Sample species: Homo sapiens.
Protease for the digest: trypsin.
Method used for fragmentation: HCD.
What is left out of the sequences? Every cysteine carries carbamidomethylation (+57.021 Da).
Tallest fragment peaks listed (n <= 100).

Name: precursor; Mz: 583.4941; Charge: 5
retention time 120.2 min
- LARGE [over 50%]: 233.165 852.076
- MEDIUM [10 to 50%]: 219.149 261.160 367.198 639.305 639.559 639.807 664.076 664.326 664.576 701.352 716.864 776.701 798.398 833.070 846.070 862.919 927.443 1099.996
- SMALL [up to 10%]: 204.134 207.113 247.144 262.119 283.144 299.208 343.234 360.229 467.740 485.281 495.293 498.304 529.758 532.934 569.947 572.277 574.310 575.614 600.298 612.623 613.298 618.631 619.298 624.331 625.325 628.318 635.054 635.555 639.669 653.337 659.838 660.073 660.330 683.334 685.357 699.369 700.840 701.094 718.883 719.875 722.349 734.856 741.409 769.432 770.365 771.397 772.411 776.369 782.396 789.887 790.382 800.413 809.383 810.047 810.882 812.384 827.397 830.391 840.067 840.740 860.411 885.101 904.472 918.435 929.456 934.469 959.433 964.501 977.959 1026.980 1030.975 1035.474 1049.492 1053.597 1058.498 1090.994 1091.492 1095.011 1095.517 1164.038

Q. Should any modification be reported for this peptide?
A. The answer is no.

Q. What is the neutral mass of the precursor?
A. 2912.434 Da, which is the difference m/z − 1.00728 multiplied by 5.

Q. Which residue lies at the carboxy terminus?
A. Residue: lysine (K).

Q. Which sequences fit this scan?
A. IFVGGIKEDTEEYNLRDYFEKYGK
Confidence in the match: near certain, 99%
Runners-up: -

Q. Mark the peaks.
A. y2 (204.134); internal FV-CO (219.149); a2 (233.165); internal FV (247.144); b2 (261.160); internal GIK (299.208); b3 (360.229); y3 (367.198); y7++ (467.740); y4 (495.293); y13+++ (575.614); y14+++ (618.631); y5 (624.331); b12++ (659.838); y11++ (716.864); y6 (771.397); y18+++ (776.369); y18+++ iso1 (776.701); y12-NH3++ (789.887); y12-NH3++ iso1 (790.382); b14++ (798.398); y20+++ (833.070); y21+++ (852.076); y13++ (862.919); y22+++ (885.101); y14-H2O++ (918.435); y14++ (927.443); y7 (934.469); y15++ (977.959); y16-NH3++ (1026.980); y16++ (1035.474); y8 (1049.492); y17-H2O++ (1090.994); y17-NH3++ (1091.492); y17++ (1099.996); y18++ (1164.038)

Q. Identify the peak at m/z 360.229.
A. Peak at m/z 360.229, assigned b3: the first 3 residues (IFV), charge 1+.

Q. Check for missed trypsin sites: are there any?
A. Missed cleavage count: 3; located after K7, R16 and K21.

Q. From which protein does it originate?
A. Heterogeneous nuclear ribonucleoprotein A3 (HNRNPA3, P51991), residues 128 to 151.

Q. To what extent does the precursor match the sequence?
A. Theoretical m/z 583.4919; mass error +3.7 ppm.